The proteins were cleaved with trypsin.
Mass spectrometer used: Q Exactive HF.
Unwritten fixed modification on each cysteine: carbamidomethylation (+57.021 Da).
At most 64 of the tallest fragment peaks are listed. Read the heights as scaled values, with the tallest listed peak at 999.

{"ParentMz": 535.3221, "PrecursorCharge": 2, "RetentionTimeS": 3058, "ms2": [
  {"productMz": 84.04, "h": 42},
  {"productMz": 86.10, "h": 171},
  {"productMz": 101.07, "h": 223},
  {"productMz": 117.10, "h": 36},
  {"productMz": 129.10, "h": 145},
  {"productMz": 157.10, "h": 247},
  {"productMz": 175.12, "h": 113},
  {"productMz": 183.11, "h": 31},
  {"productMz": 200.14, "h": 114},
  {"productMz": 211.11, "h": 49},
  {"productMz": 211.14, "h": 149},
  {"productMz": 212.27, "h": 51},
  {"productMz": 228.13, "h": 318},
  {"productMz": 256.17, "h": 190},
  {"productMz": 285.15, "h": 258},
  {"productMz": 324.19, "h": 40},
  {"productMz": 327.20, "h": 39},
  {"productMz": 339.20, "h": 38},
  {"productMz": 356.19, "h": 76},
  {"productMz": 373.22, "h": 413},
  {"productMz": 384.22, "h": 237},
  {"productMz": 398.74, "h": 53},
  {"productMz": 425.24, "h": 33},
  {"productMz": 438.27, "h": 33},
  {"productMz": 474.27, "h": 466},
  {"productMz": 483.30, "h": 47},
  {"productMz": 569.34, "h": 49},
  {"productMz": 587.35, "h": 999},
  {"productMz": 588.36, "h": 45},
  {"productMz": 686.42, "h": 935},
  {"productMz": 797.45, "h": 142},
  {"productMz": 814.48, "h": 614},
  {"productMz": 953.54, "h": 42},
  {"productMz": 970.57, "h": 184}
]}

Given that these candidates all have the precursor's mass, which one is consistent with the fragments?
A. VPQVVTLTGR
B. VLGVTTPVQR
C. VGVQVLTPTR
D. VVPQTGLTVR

C - VGVQVLTPTR.

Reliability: confident
Fragment matches: y1 = 175.12, y3 = 373.22, y4 = 474.27, y5 = 587.35, y6 = 686.42, y7 = 814.48, y9 = 970.57, b2 = 157.10, b3 = 256.17, b4 = 384.22, b5 = 483.30, y3-NH3 = 356.19, y5-H2O = 569.34, y7-NH3 = 797.45, y7-H2O++ = 398.74, y9-NH3 = 953.54, a2 = 129.10, int. VQ-CO = 200.14, int. VQ = 228.13, int. GVQ = 285.15, imm(Q-NH3) = 84.04, imm(L/I) = 86.10, imm(Q) = 101.07